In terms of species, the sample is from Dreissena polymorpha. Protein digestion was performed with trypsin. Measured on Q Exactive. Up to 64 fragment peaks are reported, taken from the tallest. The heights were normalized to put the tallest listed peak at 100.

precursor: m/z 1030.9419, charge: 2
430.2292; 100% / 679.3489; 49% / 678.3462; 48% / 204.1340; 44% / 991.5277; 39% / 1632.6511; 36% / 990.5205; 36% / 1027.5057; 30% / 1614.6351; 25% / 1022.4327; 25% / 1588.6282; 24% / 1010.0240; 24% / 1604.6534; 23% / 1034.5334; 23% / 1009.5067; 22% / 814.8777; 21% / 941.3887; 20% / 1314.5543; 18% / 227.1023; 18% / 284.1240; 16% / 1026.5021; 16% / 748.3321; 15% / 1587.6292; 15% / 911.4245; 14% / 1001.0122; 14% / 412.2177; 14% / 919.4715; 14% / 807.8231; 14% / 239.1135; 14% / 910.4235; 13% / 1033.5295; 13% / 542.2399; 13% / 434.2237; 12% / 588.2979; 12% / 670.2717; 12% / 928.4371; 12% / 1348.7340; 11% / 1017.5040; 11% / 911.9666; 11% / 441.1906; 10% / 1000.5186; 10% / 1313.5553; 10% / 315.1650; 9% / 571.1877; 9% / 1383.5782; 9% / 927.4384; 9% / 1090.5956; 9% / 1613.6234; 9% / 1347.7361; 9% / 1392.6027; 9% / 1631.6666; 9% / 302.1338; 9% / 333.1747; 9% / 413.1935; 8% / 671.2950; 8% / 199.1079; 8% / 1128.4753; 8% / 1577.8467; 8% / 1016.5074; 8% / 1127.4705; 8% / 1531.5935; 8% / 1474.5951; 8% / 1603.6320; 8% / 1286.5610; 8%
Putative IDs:
1. ASC[Carbamidomethyl]DHVRDWWC[Carbamidomethyl]GTPEGK - 99%
Modifications: carbamidomethylation on C3 and carbamidomethylation on C11 | Elemental formula: C87H125N27O28S2 | Calculated mass: 2059.8629 Da | Precursor error: +3.1 ppm | Matched intensity: 33% | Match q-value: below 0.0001
Peak assignments: 204.1340 (y2), 333.1747 (y3), 430.2292 (y4), 588.2979 (y6), 748.3321 (y7), 571.1877 (b5), 670.2717 (b6), 941.3887 (b8), 1127.4705 (b9), 1313.5553 (b10), 1631.6666 (b13), 315.1650 (y3-H2O), 412.2177 (y4-H2O), 1613.6234 (b13-H2O), 1614.6351 (b13-NH3), 807.8231 (b13-NH3(2+)), 1022.4327 (parent-NH3(2+)), 284.1240 (internal-PEG), 1128.4753 (b9 iso1)